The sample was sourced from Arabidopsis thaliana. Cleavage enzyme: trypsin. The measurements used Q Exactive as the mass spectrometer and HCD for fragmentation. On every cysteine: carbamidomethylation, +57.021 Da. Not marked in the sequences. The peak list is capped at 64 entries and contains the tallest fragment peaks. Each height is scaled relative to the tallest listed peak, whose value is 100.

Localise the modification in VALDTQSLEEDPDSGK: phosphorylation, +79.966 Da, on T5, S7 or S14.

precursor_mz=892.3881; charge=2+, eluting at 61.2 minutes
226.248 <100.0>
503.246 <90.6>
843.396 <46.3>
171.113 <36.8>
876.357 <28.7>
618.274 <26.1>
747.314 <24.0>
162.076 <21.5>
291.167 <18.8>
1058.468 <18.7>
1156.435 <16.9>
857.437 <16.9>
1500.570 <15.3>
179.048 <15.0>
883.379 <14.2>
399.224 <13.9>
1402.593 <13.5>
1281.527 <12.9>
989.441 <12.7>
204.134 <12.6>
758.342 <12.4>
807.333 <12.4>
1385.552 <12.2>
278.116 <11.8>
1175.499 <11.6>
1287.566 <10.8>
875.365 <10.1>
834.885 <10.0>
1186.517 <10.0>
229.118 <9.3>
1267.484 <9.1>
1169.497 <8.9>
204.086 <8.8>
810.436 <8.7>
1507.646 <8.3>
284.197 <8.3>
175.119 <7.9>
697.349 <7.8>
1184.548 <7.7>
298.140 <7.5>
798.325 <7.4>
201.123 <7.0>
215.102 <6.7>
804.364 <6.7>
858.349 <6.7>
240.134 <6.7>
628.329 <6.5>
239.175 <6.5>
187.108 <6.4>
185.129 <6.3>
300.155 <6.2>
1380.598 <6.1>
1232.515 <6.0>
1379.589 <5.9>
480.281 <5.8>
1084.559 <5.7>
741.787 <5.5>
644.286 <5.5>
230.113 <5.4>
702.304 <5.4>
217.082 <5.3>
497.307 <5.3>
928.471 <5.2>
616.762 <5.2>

S7 carries the modification: VALDTQS[Phospho]LEEDPDSGK. The modification must be on S7, not on T5, to fit b6 at 628.329 and y10 at 1156.435. A modification at S7 accounts for y5 at 503.246, y6 at 618.274 and y8 at 876.357, whereas one at S14 does not.

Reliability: very strong
Ions assigned: 171.11: b2, 185.13: internal AL, 187.11: y2-17, 201.12: internal LD-28, 204.13: y2, 217.08: internal DT, 229.12: internal LD, 230.11: internal TQ, 284.20: b3, 291.17: y3, 300.16: internal ALD, 399.22: b4, 503.25: y5, 618.27: y6, 628.33: b6, 644.29: y12-98(2+), 697.35: b7-98, 741.79: y13-18(2+), 747.31: y7, 758.34: y14-98(2+), 798.33: y14-18(2+), 807.33: y14(2+), 810.44: b8-98, 843.40: parent-98(2+), 858.35: y8-18, 876.36: y8, 883.38: parent-18(2+), 989.44: y9, 1058.47: y10-98, 1156.44: y10, 1186.52: y11-98, 1267.48: y11-17, 1281.53: b11, 1287.57: y12-98, 1385.55: y12, 1402.59: y13-98, 1500.57: y13